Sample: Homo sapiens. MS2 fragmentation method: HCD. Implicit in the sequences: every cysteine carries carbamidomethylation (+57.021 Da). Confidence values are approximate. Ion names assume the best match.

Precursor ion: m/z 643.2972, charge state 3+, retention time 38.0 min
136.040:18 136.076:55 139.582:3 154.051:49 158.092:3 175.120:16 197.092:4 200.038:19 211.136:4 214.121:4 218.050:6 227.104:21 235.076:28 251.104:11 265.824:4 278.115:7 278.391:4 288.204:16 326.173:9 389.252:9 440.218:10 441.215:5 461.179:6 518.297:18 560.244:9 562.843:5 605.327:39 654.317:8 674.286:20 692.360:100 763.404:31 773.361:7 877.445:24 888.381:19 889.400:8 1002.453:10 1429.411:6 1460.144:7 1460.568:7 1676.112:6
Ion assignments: 175.12: y(1) +R, 288.20: y(2) +L, 389.25: y(3) +T, 518.30: y(4) +E, 605.33: y(5) +S, 692.36: y(6) +S, 763.40: y(7) +A, 877.45: y(8) +N, 235.08: b(2) +SM[Oxidation], 461.18: b(4) +PE, 560.24: b(5) +V, 674.29: b(6) +N, 773.36: b(7) +V, 888.38: b(8) +D, 158.09: y(1)-NH3, 214.12: internal VN, 227.10: internal PE, 278.12: internal YN, 326.17: internal PEV, 440.22: internal PEVN, 654.32: internal PEVNVD, 136.08: Imm-Y
Peptide call: SM[Oxidation]PEVNVDYNASSETLR [99%]
Mods: oxidation on M2
Share of listed intensity explained: 72%
Protein: V-set domain-containing T-cell activation inhibitor 1 (VTCN1, Q7Z7D3)
Species: Homo sapiens
Observed mass: 1926.870 Da